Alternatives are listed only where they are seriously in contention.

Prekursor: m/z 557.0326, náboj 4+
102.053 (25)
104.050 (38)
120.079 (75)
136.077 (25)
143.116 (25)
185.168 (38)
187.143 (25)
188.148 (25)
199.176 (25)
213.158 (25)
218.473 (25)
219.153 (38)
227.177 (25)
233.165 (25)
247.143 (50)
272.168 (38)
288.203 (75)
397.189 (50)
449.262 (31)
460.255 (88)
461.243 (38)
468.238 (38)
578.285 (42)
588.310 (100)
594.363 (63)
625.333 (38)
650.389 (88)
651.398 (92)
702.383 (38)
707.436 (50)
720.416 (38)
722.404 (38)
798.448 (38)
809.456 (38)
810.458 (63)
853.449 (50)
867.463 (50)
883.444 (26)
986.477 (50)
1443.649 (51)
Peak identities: [(104.050, "immonium M"), (288.203, "y2"), (460.255, "y4"), (588.310, "y5"), (625.333, "b6"), (720.416, "b7-H2O"), (809.456, "b8"), (883.444, "b17^2")]
Potential peptides:
1) SVHTISIAPGVVDTEMQGDIR [90%]
PTMs: none; Formula: C94H157N27O33S; Theoretical neutral mass: 2224.1158 Da; Error: -6.5 ppm; Explained intensity: 24%; Bonds covered: 5 of 20

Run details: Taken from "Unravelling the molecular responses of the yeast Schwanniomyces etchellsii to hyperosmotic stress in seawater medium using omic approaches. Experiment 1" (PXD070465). Sample details: organism: Schwanniomyces etchellsii; strain: CECT 11406; material: yeast cells. Protein digestion was performed with trypsin. MS instrument: TripleTOF 6600+.